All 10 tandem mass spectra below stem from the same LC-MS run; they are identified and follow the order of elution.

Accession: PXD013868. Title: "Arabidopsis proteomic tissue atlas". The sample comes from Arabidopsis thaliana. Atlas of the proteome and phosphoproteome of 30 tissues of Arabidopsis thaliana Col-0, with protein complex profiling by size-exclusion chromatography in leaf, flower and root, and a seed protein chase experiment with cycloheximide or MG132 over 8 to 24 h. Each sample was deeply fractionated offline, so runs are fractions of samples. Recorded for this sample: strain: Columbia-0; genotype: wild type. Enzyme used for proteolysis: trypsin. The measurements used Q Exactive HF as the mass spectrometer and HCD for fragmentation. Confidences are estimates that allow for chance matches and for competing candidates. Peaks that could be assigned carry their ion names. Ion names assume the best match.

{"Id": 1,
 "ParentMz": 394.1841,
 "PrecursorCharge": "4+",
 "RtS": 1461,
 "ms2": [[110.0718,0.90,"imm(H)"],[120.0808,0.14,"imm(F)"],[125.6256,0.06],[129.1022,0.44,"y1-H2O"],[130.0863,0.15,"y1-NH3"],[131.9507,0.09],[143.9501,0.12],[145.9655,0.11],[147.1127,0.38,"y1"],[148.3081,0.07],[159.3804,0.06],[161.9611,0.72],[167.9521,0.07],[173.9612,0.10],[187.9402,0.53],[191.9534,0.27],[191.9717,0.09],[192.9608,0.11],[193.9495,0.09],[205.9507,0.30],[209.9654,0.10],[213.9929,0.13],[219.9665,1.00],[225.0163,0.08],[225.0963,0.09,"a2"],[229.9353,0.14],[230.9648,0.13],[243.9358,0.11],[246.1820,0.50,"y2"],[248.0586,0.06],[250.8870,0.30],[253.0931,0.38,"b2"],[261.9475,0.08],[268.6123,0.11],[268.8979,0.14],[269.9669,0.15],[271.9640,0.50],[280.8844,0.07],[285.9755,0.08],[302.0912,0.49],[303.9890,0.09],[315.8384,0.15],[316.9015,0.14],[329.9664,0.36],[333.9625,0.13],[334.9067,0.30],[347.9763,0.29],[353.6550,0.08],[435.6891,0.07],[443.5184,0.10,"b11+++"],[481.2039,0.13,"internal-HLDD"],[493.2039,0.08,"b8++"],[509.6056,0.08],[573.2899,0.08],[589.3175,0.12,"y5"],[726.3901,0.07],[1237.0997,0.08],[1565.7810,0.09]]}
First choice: DHSSHFHHLDDVK
Certainty: high, 90%

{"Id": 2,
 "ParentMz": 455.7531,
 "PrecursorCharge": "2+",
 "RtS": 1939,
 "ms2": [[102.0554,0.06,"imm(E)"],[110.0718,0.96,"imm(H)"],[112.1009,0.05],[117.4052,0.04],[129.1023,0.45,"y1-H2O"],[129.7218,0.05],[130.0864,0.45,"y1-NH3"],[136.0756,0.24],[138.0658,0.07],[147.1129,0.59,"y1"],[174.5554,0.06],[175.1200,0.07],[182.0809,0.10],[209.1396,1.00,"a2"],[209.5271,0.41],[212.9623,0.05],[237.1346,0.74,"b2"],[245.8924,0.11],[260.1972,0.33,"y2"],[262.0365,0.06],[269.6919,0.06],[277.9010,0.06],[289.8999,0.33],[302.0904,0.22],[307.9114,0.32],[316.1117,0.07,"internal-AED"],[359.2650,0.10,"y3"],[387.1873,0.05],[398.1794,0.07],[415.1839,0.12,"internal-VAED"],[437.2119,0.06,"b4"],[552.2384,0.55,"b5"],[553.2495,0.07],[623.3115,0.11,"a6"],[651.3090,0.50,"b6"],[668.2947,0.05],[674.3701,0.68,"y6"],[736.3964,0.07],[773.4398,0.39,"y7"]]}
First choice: HVAEDVLK
Certainty: very high, 99%

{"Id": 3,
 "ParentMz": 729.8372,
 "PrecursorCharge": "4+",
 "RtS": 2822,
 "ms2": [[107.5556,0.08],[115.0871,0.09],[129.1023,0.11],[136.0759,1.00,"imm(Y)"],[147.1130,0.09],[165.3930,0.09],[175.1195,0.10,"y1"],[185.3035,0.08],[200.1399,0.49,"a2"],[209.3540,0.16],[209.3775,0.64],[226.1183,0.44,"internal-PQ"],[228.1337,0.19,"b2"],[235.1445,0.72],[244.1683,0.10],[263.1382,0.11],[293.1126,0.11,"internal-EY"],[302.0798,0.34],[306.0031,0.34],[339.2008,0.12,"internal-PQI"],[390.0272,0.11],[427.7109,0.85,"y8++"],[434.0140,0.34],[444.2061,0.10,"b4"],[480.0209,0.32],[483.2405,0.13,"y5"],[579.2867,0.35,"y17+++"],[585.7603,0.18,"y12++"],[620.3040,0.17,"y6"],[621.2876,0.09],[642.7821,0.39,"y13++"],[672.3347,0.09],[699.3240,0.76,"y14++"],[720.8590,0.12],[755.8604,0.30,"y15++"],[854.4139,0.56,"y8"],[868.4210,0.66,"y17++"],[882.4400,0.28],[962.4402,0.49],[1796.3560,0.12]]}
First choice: INSETASGEYEPQIINGSGDPHHHGGGR
Certainty: high, 90%

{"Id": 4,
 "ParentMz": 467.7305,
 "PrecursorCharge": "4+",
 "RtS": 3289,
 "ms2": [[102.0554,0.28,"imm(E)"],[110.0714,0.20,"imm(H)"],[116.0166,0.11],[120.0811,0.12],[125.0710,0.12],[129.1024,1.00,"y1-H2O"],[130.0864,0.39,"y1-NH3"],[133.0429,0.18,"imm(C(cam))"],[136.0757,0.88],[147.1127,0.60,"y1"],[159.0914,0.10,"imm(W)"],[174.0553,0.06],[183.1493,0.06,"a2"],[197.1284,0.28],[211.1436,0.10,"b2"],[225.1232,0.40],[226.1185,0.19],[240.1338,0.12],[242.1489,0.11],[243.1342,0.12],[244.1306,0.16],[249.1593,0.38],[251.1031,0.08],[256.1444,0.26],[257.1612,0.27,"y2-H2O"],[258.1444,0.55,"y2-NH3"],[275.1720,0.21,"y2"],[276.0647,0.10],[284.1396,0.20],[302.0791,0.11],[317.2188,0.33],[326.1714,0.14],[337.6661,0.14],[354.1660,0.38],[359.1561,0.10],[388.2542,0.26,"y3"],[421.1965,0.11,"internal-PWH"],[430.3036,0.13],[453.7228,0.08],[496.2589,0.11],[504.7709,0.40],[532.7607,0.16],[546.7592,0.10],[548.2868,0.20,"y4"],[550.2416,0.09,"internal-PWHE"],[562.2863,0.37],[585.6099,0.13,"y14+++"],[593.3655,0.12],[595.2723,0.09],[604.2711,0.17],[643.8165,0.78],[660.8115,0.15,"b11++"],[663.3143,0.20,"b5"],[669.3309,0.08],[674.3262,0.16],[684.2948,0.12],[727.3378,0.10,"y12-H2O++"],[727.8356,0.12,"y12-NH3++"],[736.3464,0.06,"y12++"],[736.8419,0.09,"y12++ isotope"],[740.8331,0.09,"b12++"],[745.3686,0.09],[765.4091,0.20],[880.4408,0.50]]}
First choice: LPWHEKLDGEDC[Carbamidomethyl]IQK
Certainty: very high, 99%
Apparently also in the isolation window: IYDKDGDYIGIK [z=3] - y3 (317.2188), y4 (430.3036), y5 (593.3655), y7 (765.4091), y8 (880.4408)

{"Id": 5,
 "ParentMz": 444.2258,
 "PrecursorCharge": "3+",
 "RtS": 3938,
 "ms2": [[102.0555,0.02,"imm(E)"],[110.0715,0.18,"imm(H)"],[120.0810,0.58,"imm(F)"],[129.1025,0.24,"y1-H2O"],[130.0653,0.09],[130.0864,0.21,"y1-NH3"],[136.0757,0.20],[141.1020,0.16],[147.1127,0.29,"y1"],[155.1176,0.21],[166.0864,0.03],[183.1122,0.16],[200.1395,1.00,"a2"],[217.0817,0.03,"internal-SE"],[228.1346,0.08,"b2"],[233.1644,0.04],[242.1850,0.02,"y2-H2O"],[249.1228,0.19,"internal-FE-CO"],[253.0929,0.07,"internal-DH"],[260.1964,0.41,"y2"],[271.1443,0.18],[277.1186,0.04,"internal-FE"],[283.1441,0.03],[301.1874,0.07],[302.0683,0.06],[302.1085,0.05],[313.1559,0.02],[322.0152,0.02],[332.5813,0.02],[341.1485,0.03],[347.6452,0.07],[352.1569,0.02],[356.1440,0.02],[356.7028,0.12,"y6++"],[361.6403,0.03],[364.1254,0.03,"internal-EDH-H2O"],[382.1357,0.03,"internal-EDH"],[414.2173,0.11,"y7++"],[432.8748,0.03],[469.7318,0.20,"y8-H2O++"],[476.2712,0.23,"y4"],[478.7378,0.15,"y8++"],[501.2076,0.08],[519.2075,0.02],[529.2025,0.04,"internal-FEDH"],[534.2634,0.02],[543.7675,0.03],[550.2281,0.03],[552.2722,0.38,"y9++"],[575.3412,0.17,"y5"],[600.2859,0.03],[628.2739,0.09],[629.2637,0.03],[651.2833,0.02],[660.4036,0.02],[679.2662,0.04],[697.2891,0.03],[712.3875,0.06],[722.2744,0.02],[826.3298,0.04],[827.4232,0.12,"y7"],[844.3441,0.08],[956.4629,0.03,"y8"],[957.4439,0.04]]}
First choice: NIFEDHVSELK
Certainty: very high, 99%

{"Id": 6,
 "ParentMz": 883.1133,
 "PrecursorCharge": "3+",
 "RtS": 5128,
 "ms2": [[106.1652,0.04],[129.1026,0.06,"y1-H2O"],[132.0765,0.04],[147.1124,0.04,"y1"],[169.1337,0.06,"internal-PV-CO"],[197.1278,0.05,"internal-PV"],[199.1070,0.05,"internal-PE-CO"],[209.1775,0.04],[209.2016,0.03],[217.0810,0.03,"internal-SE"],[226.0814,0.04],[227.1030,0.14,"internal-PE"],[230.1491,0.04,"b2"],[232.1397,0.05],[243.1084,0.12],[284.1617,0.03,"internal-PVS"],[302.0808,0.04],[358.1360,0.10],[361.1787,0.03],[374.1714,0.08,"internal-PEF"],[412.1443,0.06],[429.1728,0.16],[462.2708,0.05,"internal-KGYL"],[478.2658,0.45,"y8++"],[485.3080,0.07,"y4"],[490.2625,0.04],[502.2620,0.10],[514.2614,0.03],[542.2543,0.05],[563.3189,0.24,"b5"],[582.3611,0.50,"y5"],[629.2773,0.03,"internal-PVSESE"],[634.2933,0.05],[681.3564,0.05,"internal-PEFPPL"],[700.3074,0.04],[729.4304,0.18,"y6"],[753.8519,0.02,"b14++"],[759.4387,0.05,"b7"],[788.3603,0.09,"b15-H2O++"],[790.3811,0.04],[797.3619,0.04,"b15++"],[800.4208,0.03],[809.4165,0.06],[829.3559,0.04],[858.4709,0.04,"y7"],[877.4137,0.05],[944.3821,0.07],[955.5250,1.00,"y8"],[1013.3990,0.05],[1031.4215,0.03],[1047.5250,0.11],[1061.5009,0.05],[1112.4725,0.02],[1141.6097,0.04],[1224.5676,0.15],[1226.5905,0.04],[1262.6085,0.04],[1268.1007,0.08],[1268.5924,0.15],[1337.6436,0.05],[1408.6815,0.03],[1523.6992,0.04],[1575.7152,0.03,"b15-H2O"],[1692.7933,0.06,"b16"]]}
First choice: TKGYLPVSESEAEDSVPEFPPLQK
Certainty: very high, 99%

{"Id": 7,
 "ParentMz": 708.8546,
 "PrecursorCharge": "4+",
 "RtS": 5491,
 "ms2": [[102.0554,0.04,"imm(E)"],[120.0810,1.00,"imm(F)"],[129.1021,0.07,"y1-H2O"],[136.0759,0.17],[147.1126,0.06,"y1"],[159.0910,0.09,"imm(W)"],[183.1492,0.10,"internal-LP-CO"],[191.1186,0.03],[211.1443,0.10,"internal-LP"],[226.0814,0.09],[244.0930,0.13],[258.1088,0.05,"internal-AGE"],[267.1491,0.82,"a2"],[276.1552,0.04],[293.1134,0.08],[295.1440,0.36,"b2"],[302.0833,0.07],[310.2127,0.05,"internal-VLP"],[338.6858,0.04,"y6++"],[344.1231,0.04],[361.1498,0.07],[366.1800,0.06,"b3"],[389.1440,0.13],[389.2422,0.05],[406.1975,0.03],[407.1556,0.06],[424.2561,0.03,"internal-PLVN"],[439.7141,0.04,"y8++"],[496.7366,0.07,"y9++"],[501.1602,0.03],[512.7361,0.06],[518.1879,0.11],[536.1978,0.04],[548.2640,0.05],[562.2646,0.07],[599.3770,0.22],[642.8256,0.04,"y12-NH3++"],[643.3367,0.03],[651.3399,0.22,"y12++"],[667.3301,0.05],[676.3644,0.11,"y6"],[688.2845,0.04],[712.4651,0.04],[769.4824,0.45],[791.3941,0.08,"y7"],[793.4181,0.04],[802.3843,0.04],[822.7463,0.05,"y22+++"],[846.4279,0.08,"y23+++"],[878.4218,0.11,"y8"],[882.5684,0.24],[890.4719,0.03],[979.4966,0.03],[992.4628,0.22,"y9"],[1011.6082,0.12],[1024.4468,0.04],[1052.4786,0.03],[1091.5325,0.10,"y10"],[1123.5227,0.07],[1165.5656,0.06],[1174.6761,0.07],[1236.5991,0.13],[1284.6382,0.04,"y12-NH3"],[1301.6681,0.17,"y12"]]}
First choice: FFAGEWSEVHQVLPLVNSDGETNKK as its M+1 isotope
Certainty: high, 90%
Apparently also in the isolation window: ENYELGLPIIEK [z=2] - b2 (244.0930), y2 (276.1552), y3 (389.2422), b3 (407.1556), b4 (536.1978), y5 (599.3770), y6 (712.4651), y7 (769.4824), y8 (882.5684), y9 (1011.6082), y10 (1174.6761)

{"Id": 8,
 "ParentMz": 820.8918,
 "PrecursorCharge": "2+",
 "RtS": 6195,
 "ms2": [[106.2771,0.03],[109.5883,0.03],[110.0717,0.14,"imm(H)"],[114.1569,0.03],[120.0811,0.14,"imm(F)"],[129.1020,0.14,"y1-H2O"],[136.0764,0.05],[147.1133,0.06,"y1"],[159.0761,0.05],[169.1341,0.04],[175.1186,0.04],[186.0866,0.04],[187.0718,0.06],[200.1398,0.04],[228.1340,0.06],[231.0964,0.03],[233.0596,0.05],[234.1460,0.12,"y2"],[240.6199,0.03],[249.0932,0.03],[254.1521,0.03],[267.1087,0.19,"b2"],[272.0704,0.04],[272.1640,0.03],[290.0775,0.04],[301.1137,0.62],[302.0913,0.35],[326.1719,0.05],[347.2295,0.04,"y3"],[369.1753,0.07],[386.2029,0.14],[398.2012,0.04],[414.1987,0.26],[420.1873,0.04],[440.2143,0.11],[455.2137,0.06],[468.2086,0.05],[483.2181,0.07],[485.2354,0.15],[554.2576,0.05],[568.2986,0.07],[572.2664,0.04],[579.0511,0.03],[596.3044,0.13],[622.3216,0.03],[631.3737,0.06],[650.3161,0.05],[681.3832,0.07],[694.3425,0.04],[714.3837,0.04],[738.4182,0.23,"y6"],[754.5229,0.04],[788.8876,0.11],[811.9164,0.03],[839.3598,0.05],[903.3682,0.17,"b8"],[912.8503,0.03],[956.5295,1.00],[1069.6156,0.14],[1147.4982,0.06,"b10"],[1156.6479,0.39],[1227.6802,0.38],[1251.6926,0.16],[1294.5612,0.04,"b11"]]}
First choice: HEGM[Oxidation]FGIDPFFISK
Certainty: high, 90%
Apparently also in the isolation window: DANLASIPVEELIEK [z=2] - b2 (187.0718), b3 (301.1137), b4 (414.1987), b5 (485.2354), b6 (572.2664), y8 (956.5295), y9 (1069.6156), y10 (1156.6479), y11 (1227.6802)

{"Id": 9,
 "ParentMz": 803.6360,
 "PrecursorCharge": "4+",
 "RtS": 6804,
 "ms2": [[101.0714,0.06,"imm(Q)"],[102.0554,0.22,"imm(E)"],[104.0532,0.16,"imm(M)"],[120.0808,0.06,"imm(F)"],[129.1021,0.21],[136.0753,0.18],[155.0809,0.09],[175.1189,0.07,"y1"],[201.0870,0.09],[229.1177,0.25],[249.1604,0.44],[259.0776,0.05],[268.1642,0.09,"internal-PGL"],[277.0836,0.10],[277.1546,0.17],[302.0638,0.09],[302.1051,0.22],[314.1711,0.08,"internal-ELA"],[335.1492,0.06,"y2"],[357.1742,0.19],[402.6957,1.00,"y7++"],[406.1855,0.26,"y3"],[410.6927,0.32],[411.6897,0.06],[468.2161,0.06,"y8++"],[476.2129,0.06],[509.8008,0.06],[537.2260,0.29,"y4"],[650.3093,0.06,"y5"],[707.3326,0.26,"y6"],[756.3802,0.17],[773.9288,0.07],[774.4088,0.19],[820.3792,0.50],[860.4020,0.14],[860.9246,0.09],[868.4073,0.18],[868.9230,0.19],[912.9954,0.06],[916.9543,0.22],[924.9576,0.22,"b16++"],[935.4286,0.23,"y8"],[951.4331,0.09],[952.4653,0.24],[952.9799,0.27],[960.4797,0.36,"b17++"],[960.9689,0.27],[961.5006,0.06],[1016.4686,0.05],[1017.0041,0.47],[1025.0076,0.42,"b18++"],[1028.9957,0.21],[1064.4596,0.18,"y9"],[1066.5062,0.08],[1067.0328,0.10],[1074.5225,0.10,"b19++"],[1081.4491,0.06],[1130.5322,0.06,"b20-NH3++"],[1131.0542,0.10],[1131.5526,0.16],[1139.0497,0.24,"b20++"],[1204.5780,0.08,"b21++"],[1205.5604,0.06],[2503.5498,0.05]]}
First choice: VKDM[Oxidation]SQADFGRLELELAEVEMPGLMAC[Carbamidomethyl]R
Certainty: high, 90%

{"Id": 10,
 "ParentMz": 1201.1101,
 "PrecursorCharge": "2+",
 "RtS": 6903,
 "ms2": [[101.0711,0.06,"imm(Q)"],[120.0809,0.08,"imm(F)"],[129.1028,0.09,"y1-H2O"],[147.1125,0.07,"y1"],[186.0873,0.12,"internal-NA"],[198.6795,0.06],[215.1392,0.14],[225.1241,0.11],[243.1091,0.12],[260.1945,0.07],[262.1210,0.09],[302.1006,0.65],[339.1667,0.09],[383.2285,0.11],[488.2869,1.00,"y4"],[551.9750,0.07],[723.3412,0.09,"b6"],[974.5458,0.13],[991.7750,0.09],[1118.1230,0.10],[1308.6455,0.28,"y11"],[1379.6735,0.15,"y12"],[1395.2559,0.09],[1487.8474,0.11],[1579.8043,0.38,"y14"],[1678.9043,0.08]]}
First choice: YVFNAQVSLADLAETYQPPFK
Certainty: high, 90%